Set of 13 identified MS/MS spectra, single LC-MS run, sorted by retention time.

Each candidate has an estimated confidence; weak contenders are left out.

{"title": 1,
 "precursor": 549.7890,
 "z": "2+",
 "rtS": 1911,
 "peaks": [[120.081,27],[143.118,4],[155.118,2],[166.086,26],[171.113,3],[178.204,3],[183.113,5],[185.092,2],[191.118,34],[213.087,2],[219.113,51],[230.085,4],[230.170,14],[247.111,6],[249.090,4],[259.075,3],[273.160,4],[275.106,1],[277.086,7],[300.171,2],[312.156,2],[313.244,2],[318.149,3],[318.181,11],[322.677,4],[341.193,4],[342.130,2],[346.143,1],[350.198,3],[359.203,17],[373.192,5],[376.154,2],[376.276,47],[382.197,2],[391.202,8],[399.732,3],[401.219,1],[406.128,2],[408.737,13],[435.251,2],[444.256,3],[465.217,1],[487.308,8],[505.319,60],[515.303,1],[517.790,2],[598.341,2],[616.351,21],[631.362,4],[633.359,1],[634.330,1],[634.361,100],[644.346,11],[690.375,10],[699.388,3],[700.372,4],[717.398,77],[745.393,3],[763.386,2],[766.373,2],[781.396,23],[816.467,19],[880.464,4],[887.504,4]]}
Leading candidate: FAVM[Oxidation]EEK[TMT6plex]
ID confidence: 99%
Molecular formula: C46[13C]4H80N9[15N]O15S
Calculated monoisotopic mass: 1097.5630 Da
Precursor neutral mass: 1097.563 Da
Stretches of unproven order: F1-A2
Peak identities: 634.361 -> y3, 717.398 -> y4-CH4SO, 505.319 -> y2, 219.113 -> b2, 376.276 -> y1, 191.118 -> a2, 120.081 -> imm F, 781.396 -> y4, 616.351 -> y3-H2O, 816.467 -> y5-CH4SO, 359.203 -> y4-CH4SO^2, 230.170 -> intact tag, 318.181 -> b3, 391.202 -> y4^2, 487.308 -> y2-H2O, 277.086 -> internal M[Oxidation]E, 247.111 -> internal VM[Oxidation], 143.118 -> internal AV-CO, 249.090 -> internal M[Oxidation]E-CO, 887.504 -> y6-CH4SO, 880.464 -> y5, 259.075 -> internal M[Oxidation]E-H2O, 171.113 -> internal AV, 318.149 -> internal AVM[Oxidation], 406.128 -> internal M[Oxidation]EE, 382.197 -> y4-H2O^2, 376.154 -> internal VM[Oxidation]E, 763.386 -> y4-H2O, 517.790 -> prec-CH4SO^2, 300.171 -> b3-H2O, 401.219 -> b4-CH4SO, 465.217 -> b4

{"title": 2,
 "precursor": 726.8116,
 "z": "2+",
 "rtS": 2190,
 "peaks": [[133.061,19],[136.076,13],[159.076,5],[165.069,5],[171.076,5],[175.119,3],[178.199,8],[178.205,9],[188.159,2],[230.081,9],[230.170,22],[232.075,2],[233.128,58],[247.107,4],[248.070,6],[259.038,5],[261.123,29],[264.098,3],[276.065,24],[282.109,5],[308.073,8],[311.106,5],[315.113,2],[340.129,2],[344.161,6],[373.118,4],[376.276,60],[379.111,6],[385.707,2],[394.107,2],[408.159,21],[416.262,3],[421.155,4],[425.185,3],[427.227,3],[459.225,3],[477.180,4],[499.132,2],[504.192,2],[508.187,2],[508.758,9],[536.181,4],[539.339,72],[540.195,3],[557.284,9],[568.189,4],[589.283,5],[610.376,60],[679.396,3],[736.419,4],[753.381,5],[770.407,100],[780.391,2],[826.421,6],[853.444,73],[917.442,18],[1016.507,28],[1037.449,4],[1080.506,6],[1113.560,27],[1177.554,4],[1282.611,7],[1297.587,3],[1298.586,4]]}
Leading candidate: DC[Carbamidomethyl]PYM[Oxidation]C[Carbamidomethyl]AYK[TMT6plex]
ID confidence: 99%
Molecular formula: C59[13C]4H94N13[15N]O19S3
Calculated monoisotopic mass: 1451.6086 Da
Taxon: Mus musculus
Precursor neutral mass: 1451.609 Da
Stretches of unproven order: D1-C2
Peak identities: 770.407 -> y4, 853.444 -> y5-CH4SO, 539.339 -> y2, 610.376 -> y3, 376.276 -> y1, 233.128 -> internal PY-CO, 261.123 -> internal PY, 1016.507 -> y6-CH4SO, 1113.560 -> y7-CH4SO, 276.065 -> b2, 230.170 -> intact tag, 408.159 -> internal PYM[Oxidation], 917.442 -> y5, 136.076 -> imm Y, 557.284 -> y7-CH4SO^2, 308.073 -> internal M[Oxidation]C[Carbamidomethyl], 1080.506 -> y6, 379.111 -> internal M[Oxidation]C[Carbamidomethyl]A, 248.070 -> a2, 311.106 -> internal YM[Oxidation], 589.283 -> y7^2, 753.381 -> y4-NH3, 536.181 -> b4, 1177.554 -> y7, 421.155 -> internal C[Carbamidomethyl]PY, 373.118 -> b3, 568.189 -> internal C[Carbamidomethyl]PYM[Oxidation], 459.225 -> y5^2, 427.227 -> y5-CH4SO^2, 232.075 -> internal C[Carbamidomethyl]A, 385.707 -> y4^2, 508.187 -> a4

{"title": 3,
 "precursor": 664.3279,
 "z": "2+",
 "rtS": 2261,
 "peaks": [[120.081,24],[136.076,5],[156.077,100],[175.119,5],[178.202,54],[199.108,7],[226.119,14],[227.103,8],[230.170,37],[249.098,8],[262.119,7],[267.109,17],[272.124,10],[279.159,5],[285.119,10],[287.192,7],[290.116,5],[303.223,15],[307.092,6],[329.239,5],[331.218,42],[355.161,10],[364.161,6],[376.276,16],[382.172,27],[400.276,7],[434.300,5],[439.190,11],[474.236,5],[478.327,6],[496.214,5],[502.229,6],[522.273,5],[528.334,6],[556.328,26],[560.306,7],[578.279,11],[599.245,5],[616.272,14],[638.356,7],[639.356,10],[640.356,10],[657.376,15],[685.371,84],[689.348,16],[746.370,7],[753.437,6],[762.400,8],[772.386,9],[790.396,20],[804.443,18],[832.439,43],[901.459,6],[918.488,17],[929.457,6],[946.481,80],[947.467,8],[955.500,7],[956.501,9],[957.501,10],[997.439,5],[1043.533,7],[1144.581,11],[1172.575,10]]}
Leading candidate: [TMT6plex]-TPQEFNPEH
ID confidence: 99%
Molecular formula: C56[13C]4H87N14[15N]O19
Calculated monoisotopic mass: 1326.6407 Da
Taxon: Mus musculus
Precursor neutral mass: 1326.641 Da
Stretches of unproven order: P2-Q3
Peak identities: 156.077 -> y1, 685.371 -> b4, 946.481 -> b6, 832.439 -> b5, 331.218 -> b1, 230.170 -> intact tag, 382.172 -> y3, 556.328 -> b3, 120.081 -> imm F, 804.443 -> a5, 918.488 -> a6, 267.109 -> y2-H2O, 303.223 -> a1, 657.376 -> a4, 226.119 -> internal PQ, 616.272 -> internal PQEFN, 1144.581 -> a8, 1172.575 -> b8, 355.161 -> internal PQE, 285.119 -> y2, 227.103 -> internal PE, 262.119 -> internal FN, 400.276 -> a2, 199.108 -> internal PE-CO, 1043.533 -> b7, 929.457 -> b6-NH3, 502.229 -> internal PQEF, 528.334 -> a3, 364.161 -> y3-H2O, 997.439 -> y8, 496.214 -> y4

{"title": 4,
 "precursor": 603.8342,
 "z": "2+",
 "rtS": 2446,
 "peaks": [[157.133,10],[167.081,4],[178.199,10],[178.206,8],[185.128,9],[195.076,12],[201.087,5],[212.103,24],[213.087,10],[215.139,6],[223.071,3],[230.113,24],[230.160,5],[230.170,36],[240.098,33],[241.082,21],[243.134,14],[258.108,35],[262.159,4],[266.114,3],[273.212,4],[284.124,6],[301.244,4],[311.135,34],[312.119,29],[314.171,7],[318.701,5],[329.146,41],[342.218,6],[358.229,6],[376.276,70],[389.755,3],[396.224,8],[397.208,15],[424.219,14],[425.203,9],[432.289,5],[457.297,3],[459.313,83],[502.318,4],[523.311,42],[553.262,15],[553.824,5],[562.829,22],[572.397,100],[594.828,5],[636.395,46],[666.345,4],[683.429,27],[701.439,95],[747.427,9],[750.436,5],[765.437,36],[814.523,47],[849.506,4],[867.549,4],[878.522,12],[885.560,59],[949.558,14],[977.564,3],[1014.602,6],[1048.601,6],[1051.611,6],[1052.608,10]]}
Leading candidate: QEALELM[Oxidation]K[TMT6plex]
ID confidence: 99%
Molecular formula: C49[13C]4H92N11[15N]O17S
Calculated monoisotopic mass: 1205.6529 Da
Taxon: Mus musculus
Precursor neutral mass: 1205.654 Da
Stretches of unproven order: Q1-E2
Peak identities: 572.397 -> y3-CH4SO, 701.439 -> y4-CH4SO, 459.313 -> y2-CH4SO, 376.276 -> y1, 885.560 -> y6-CH4SO, 814.523 -> y5-CH4SO, 636.395 -> y3, 523.311 -> y2, 329.146 -> b3, 230.170 -> intact tag, 765.437 -> y4, 258.108 -> b2, 311.135 -> b3-H2O, 240.098 -> b2-H2O, 312.119 -> b3-NH3, 230.113 -> a2, 241.082 -> b2-NH3, 553.262 -> b5-H2O, 243.134 -> internal LE, 949.558 -> y6, 424.219 -> b4-H2O, 878.522 -> y5, 157.133 -> internal AL-CO, 747.427 -> y4-H2O, 185.128 -> internal AL, 425.203 -> b4-NH3, 314.171 -> internal EAL, 1014.602 -> y7-CH4SO, 215.139 -> internal LE-CO, 594.828 -> prec-H2O^2, 201.087 -> internal EA, 666.345 -> b6-H2O

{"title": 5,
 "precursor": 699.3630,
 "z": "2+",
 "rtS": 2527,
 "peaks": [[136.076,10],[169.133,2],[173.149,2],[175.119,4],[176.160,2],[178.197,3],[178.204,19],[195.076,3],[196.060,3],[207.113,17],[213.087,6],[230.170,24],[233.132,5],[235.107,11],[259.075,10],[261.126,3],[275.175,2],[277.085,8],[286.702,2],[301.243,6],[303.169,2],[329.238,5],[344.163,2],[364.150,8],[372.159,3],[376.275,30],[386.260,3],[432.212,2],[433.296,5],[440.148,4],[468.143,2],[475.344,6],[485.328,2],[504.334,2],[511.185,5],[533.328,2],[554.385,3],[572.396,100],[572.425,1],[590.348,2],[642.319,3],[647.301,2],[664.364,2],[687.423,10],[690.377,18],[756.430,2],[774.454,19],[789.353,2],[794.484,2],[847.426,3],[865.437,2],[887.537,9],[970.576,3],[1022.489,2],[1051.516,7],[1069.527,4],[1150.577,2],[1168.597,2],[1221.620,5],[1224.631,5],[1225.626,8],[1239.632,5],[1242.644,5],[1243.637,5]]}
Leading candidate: AYEM[Oxidation]LSDPVK[TMT6plex]
ID confidence: 99%
Molecular formula: C59[13C]4H101N12[15N]O20S
Calculated monoisotopic mass: 1396.7111 Da
Taxon: Mus musculus
Precursor neutral mass: 1396.711 Da
Stretches of unproven order: A1-Y2
Peak identities: 572.396 -> y3, 376.275 -> y1, 230.170 -> intact tag, 774.454 -> y5, 207.113 -> a2, 235.107 -> b2, 259.075 -> internal EM[Oxidation]-H2O, 687.423 -> y4, 136.076 -> imm Y, 887.537 -> y6, 277.085 -> internal EM[Oxidation], 364.150 -> b3, 475.344 -> y2, 213.087 -> internal DP, 511.185 -> b4, 233.132 -> internal M[Oxidation]L-CO, 440.148 -> internal YEM[Oxidation], 261.126 -> internal M[Oxidation]L, 970.576 -> y7-CH4SO, 554.385 -> y3-H2O, 647.301 -> b6-CH4SO

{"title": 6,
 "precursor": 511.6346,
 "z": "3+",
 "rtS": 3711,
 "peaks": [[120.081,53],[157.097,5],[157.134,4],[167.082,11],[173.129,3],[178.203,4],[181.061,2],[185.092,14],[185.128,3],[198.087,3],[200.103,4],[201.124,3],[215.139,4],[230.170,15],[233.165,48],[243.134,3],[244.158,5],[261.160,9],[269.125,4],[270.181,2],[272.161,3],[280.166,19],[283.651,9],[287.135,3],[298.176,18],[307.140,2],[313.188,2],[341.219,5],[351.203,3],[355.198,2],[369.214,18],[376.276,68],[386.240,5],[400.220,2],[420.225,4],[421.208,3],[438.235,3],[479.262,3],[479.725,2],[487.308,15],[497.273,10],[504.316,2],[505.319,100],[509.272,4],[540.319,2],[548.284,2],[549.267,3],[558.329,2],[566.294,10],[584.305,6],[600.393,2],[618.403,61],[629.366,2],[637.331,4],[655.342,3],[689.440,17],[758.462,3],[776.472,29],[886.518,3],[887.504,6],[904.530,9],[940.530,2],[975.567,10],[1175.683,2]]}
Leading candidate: FLPSLAQSALEK[TMT6plex]
ID confidence: 99%
Molecular formula: C68[13C]4H118N15[15N]O20
Calculated monoisotopic mass: 1531.8813 Da
Taxon: Mus musculus
Precursor neutral mass: 1531.882 Da
Stretches of unproven order: F1-L2, S4-L5
Peak identities: 505.319 -> y2, 376.276 -> y1, 618.403 -> y3, 120.081 -> imm F, 233.165 -> a2, 776.472 -> y5, 280.166 -> internal LPS-H2O, 298.176 -> internal LPS, 369.214 -> internal PSLA, 689.440 -> y4, 230.170 -> intact tag, 487.308 -> y2-H2O, 185.092 -> internal PS, 167.082 -> internal PS-H2O, 497.273 -> internal PSLAQ, 975.567 -> y7, 904.530 -> y6, 261.160 -> b2, 584.305 -> internal PSLAQS, 887.504 -> y6-NH3, 157.097 -> internal PS-CO, 244.158 -> y2-H2O^2, 200.103 -> internal AQ, 269.125 -> internal AQS-H2O, 157.134 -> internal LA-CO, 215.139 -> internal LE-CO, 758.462 -> y5-H2O, 201.124 -> internal SL, 287.135 -> internal AQS, 886.518 -> y6-H2O, 173.129 -> internal SL-CO, 272.161 -> internal SLA, 185.128 -> internal LA, 243.134 -> internal LE, 540.319 -> b5-H2O, 629.366 -> b6, 600.393 -> y3-H2O, 1175.683 -> y9, 313.188 -> internal LAQ, 558.329 -> b5, 400.220 -> internal SLAQ

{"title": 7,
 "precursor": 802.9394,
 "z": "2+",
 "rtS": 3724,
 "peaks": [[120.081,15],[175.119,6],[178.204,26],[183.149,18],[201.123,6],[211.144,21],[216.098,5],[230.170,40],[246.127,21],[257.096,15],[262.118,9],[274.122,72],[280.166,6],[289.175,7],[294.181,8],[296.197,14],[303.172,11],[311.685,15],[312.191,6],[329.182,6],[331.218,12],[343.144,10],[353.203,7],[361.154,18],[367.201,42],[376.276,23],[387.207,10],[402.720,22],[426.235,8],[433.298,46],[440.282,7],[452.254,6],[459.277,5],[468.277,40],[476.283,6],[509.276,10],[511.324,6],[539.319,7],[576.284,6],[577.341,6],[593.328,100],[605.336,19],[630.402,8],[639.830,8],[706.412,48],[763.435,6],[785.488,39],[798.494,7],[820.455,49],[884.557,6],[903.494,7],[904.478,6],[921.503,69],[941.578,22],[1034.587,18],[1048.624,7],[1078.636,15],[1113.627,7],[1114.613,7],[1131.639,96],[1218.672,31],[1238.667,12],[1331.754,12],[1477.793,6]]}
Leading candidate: LC[Carbamidomethyl]LSPLTNLC[Carbamidomethyl]GK[TMT6plex]
ID confidence: 99%
Molecular formula: C66[13C]4H122N17[15N]O20S2
Calculated monoisotopic mass: 1603.8629 Da
Taxon: Mus musculus
Precursor neutral mass: 1603.864 Da
Stretches of unproven order: L1-C2
Peak identities: 593.328 -> y3, 1131.639 -> y8, 274.122 -> b2, 921.503 -> y6, 820.455 -> y5, 706.412 -> y4, 433.298 -> y2, 230.170 -> intact tag, 1218.672 -> y9, 376.276 -> y1, 246.127 -> a2, 211.144 -> internal PL, 361.154 -> internal C[Carbamidomethyl]LS, 1034.587 -> y7, 183.149 -> internal PL-CO, 1331.754 -> y10, 343.144 -> internal C[Carbamidomethyl]LS-H2O, 387.207 -> b3, 426.235 -> internal PLTN, 294.181 -> internal PLT-H2O, 903.494 -> y6-H2O, 1114.613 -> y8-NH3, 1113.627 -> y8-H2O, 539.319 -> internal PLTNL, 312.191 -> internal PLT, 904.478 -> y6-NH3, 201.123 -> internal LS, 452.254 -> y6-H2O^2, 329.182 -> internal LTN, 216.098 -> internal TN

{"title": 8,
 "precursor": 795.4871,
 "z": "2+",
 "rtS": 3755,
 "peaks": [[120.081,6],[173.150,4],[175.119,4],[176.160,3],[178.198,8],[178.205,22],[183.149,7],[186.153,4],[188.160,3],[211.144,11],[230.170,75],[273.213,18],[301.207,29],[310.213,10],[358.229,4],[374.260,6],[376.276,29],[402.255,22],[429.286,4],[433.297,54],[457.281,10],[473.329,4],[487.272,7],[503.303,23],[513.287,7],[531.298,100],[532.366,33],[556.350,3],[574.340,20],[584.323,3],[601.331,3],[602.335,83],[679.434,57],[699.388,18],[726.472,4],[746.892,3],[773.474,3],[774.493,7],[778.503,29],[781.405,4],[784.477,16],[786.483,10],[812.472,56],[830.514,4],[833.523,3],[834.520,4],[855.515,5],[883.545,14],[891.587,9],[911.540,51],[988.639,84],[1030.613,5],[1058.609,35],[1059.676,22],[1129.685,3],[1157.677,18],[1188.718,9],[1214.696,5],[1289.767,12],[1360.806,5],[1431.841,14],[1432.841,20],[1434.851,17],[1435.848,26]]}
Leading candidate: [TMT6plex]-ATEAPLVFVGK[TMT6plex]
ID confidence: 99%
Molecular formula: C69[13C]8H126N14[15N]2O19
Calculated monoisotopic mass: 1588.9594 Da
Taxon: Mus musculus
Precursor neutral mass: 1588.960 Da
Stretches of unproven order: none
Peak identities: 531.298 -> b3, 988.639 -> y7, 602.335 -> b4, 230.170 -> intact tag, 679.434 -> y4, 812.472 -> b6, 433.297 -> y2, 911.540 -> b7, 1058.609 -> b8, 532.366 -> y3, 301.207 -> b1, 778.503 -> y5, 376.276 -> y1, 503.303 -> a3, 1059.676 -> y8, 402.255 -> b2, 574.340 -> a4, 273.213 -> a1, 1157.677 -> b9, 699.388 -> b5, 784.477 -> a6, 883.545 -> a7, 1289.767 -> y10, 211.144 -> internal PL, 786.483 -> prec-H2O^2, 310.213 -> internal PLV, 457.281 -> internal PLVF, 1188.718 -> y9, 891.587 -> y6, 513.287 -> b3-H2O, 183.149 -> internal PL-CO, 374.260 -> a2, 120.081 -> imm F, 1214.696 -> b10, 1030.613 -> a8, 556.350 -> internal PLVFV, 1129.685 -> a9, 584.323 -> b4-H2O

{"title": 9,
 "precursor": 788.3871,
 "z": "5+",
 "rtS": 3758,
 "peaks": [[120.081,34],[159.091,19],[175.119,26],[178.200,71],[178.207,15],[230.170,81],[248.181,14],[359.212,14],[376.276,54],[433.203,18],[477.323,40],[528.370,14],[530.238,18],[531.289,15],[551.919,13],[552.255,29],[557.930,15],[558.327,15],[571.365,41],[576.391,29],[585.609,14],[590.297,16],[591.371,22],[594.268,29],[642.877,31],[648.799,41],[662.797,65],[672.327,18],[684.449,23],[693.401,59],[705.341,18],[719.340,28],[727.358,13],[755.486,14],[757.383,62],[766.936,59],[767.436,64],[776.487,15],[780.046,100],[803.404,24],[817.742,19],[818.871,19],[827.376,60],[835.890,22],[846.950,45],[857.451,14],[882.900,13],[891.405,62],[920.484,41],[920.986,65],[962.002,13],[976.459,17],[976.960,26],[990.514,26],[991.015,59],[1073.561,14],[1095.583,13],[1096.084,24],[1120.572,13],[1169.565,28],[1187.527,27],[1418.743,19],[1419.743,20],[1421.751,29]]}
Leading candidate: [TMT6plex]-EGSSHNW[Dioxidation]QHITDQIGM[Oxidation]FC[Carbamidomethyl]FTGLK[TMT6plex]PEQVER
ID confidence: 85%
Alternatives: none of these, probability 15%
Molecular formula: C165[13C]8H263N45[15N]2O54S2
Calculated monoisotopic mass: 3936.8929 Da
Taxon: Mus musculus
Precursor neutral mass: 3936.899 Da
Stretches of unproven order: N6-W7, T11-D12, I14-G15, G21-K23, P24-E25, Q26-E28
Peak identities: 230.170 -> intact tag, 920.986 -> y13^2 13C, 662.797 -> b9^2, 767.436 -> y11^2 13C, 757.383 -> y6, 891.405 -> b13^2, 827.376 -> b12^2, 766.936 -> y11^2, 693.401 -> y10^2, 846.950 -> y12^2, 920.484 -> y13^2, 120.081 -> imm F, 642.877 -> y9^2, 594.268 -> b8^2, 719.340 -> b10^2, 1187.527 -> b8, 976.960 -> b15^2 13C, 175.119 -> y1, 159.091 -> imm W, 530.238 -> b7^2, 705.341 -> y27^5, 976.459 -> b15^2, 590.297 -> b4, 531.289 -> y4, 528.370 -> internal GLK[TMT6plex], 359.212 -> b1, 882.900 -> b13-NH3^2, 727.358 -> b5, 551.919 -> b12^3

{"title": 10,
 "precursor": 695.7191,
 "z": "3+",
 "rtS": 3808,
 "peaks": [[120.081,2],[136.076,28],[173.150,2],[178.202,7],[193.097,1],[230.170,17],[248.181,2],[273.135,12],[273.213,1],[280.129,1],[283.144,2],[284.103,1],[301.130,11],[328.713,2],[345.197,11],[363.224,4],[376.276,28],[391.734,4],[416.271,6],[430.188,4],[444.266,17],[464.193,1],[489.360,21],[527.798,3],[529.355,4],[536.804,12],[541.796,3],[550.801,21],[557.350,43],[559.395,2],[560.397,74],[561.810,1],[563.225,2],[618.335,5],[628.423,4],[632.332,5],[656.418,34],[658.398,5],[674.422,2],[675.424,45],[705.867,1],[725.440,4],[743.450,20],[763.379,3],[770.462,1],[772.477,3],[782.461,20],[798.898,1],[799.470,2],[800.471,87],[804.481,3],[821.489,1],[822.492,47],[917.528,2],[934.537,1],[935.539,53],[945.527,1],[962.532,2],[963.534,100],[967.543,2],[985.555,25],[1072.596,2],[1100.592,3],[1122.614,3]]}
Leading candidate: [TMT6plex]-DVLVSGYHYFN[Deamidated]ALK[TMT6plex]
ID confidence: 99%
Molecular formula: C93[13C]8H151N19[15N]2O26
Calculated monoisotopic mass: 2084.1348 Da
Taxon: Mus musculus
Precursor neutral mass: 2084.135 Da
Stretches of unproven order: none
Peak identities: 963.534 -> b7, 800.471 -> b6, 560.397 -> y3, 935.539 -> a7, 822.492 -> y5, 675.424 -> y4, 557.350 -> b3, 656.418 -> b4, 376.276 -> y1, 136.076 -> imm Y, 985.555 -> y6, 550.801 -> b8^2, 489.360 -> y2, 743.450 -> b5, 782.461 -> b6-H2O, 444.266 -> b2, 230.170 -> intact tag, 273.135 -> internal YH-CO, 345.197 -> b1, 301.130 -> internal YH, 416.271 -> a2, 632.332 -> b9^2, 658.398 -> y4-NH3, 725.440 -> b5-H2O, 628.423 -> a4, 529.355 -> a3, 1100.592 -> b8, 763.379 -> b11^2, 541.796 -> b8-H2O^2, 772.477 -> a6, 1122.614 -> y7, 120.081 -> imm F, 563.225 -> internal HYFN[Deamidated], 1072.596 -> a8, 561.810 -> y7^2, 945.527 -> b7-H2O, 798.898 -> b12^2, 705.867 -> b10^2, 464.193 -> internal YHY

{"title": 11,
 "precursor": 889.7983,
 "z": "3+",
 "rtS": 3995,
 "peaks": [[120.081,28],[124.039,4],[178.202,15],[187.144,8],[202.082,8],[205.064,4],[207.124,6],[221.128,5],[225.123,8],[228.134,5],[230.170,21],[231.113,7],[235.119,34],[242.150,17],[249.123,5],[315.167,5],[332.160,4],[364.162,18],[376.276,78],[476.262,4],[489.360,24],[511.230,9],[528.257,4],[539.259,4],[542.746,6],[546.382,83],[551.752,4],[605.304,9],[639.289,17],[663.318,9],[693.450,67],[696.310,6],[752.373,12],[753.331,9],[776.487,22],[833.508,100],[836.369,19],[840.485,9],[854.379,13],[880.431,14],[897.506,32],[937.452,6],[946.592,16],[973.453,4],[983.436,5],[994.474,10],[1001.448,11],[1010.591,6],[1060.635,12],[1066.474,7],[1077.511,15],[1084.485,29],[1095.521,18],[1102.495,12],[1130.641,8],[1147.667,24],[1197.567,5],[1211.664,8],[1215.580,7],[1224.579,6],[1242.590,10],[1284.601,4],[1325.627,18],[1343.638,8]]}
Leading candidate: LQPHEFQGGTFTISNLGM[Oxidation]FGIK[TMT6plex]
ID confidence: 99%
Molecular formula: C119[13C]4H188N29[15N]O34S
Calculated monoisotopic mass: 2666.3729 Da
Taxon: Mus musculus
Precursor neutral mass: 2666.373 Da
Stretches of unproven order: L1-Q2, P3-H4, S14-N15
Peak identities: 833.508 -> y6-CH4SO, 546.382 -> y3, 376.276 -> y1, 693.450 -> y4, 235.119 -> internal PH, 897.506 -> y6, 120.081 -> imm F, 1147.667 -> y9-CH4SO, 489.360 -> y2, 776.487 -> y5-CH4SO, 230.170 -> intact tag, 1095.521 -> b10, 364.162 -> internal PHE, 1325.627 -> b12-H2O, 639.289 -> internal PHEFQ, 242.150 -> b2, 946.592 -> y7-CH4SO, 1077.511 -> b10-H2O, 880.431 -> b7, 1060.635 -> y8-CH4SO, 752.373 -> b6, 994.474 -> b9, 1242.590 -> b11, 840.485 -> y5, 605.304 -> b5, 511.230 -> internal PHEF, 663.318 -> b12-H2O^2, 1211.664 -> y9, 202.082 -> internal SN, 1343.638 -> b12, 225.123 -> b2-NH3, 231.113 -> internal TF-H2O, 937.452 -> b8, 207.124 -> internal PH-CO, 1224.579 -> b11-H2O, 1010.591 -> y7, 696.310 -> internal PHEFQG, 221.128 -> internal TF-CO, 249.123 -> internal TF, 315.167 -> internal ISN, 228.134 -> internal NL, 476.262 -> b4, 205.064 -> internal GM[Oxidation], 539.259 -> b10-H2O^2

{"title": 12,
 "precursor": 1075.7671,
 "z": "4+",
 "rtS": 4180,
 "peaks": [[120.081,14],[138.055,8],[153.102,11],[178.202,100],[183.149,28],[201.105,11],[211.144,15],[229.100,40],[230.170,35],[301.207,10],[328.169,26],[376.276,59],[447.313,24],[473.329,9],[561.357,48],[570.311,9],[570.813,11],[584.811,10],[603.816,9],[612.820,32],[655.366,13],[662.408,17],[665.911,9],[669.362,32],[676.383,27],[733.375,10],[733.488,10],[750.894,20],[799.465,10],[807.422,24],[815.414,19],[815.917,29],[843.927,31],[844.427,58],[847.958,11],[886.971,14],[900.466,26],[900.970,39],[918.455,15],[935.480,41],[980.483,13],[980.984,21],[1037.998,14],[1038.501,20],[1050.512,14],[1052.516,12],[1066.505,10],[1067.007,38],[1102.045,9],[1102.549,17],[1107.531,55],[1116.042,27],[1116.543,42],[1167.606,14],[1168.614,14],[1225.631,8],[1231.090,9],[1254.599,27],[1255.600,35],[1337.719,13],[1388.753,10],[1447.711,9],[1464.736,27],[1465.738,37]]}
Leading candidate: [TMT6plex]-AFITHSGSHGIYEGIC[Carbamidomethyl]N[Deamidated]GVPM[Oxidation]VMMPLFGDQMDNAK[TMT6plex]
ID confidence: 90%
Molecular formula: C182[13C]8H293N45[15N]2O56S5
Calculated monoisotopic mass: 4299.0337 Da
Precursor neutral mass: 4299.039 Da
Stretches of unproven order: F2-I3, S6-H9, P20-M24, P25-L26, D32-N33
Peak identities: 376.276 -> y1, 844.427 -> b14^2 13C, 1107.531 -> y8, 561.357 -> b3, 1116.543 -> b19^2 13C, 935.480 -> y6, 229.100 -> internal MP, 900.970 -> b15^2 13C, 1465.738 -> y11 13C, 230.170 -> intact tag, 1255.600 -> y9 13C, 612.820 -> b10^2, 669.362 -> b11^2, 843.927 -> b14^2, 815.917 -> b13^2 13C, 183.149 -> internal PL-CO, 1116.042 -> b19^2, 676.383 -> y4, 1464.736 -> y11, 1254.599 -> y9, 900.466 -> b15^2, 447.313 -> y2, 807.422 -> y5, 980.984 -> b16^2 13C, 750.894 -> b12^2, 1038.501 -> b17^2 13C, 815.414 -> b13^2, 662.408 -> b4, 211.144 -> internal PL, 918.455 -> y6-NH3, 1050.512 -> y7, 1037.998 -> b17^2, 1168.614 -> b9 13C, 120.081 -> imm F, 1167.606 -> b9, 980.483 -> b16^2, 1337.719 -> b11, 201.105 -> internal MP-CO, 799.465 -> b5, 1066.505 -> b18^2, 301.207 -> b1, 1447.711 -> y11-NH3, 603.816 -> b10-H2O^2

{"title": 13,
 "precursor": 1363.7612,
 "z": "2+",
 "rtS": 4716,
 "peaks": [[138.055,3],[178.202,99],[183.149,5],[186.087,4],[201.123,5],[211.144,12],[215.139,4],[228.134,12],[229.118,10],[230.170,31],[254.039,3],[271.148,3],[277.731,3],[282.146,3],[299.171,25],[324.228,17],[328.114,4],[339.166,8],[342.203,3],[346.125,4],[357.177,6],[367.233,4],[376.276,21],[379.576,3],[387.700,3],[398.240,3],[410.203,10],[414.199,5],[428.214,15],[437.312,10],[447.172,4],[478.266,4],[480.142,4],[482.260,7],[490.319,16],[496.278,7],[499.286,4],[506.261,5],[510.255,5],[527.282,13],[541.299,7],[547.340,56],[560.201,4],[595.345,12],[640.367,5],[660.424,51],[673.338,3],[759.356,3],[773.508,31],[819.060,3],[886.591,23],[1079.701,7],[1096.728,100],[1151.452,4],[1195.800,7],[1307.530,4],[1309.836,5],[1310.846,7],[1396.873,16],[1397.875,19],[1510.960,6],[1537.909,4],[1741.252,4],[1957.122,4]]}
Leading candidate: VELNALMTDETISNVPILILGNK[TMT6plex]
ID confidence: 99%
Molecular formula: C118[13C]4H209N28[15N]O38S
Calculated monoisotopic mass: 2725.5139 Da
Taxon: Mus musculus
Precursor neutral mass: 2725.508 Da
Stretches of unproven order: V1-E2, N4-A5, M7-I12, P16-I17
Peak identities: 1096.728 -> y8, 547.340 -> y3, 660.424 -> y4, 230.170 -> intact tag, 773.508 -> y5, 299.171 -> internal LNA, 886.591 -> y6, 376.276 -> y1, 1397.875 -> y11 13C, 324.228 -> internal PIL, 490.319 -> y2, 1396.873 -> y11, 428.214 -> internal ELNA, 527.282 -> b5, 228.134 -> internal LN, 211.144 -> internal PI, 229.118 -> b2, 437.312 -> internal PILI, 339.166 -> internal ELN-H2O, 1195.800 -> y9, 1310.846 -> y10 13C, 1079.701 -> y8-NH3, 357.177 -> internal ELN, 640.367 -> b6, 510.255 -> b5-NH3, 201.123 -> a2, 183.149 -> internal PI-CO, 1309.836 -> y10, 215.139 -> internal TI, 328.114 -> internal TDE-H2O, 186.087 -> internal NA, 499.286 -> a5, 346.125 -> internal TDE, 447.172 -> internal TDET, 342.203 -> b3, 398.240 -> internal ILGN

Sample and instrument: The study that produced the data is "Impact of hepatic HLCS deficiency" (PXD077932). In terms of species, the sample is from Mus musculus. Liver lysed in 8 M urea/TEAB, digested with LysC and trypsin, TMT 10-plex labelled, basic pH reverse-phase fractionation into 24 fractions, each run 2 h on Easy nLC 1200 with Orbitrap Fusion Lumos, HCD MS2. Sample details: run type: fraction series; material: liver; genotype: Hlcs floxed; time: 24 h fasted; tmt mix: eGFP-injected control and iCre-injected Hlcs liver knockout; fraction: 9. Proteins were subjected to digestion with trypsin. Spectra from Orbitrap Fusion Lumos, fragmentation method HCD.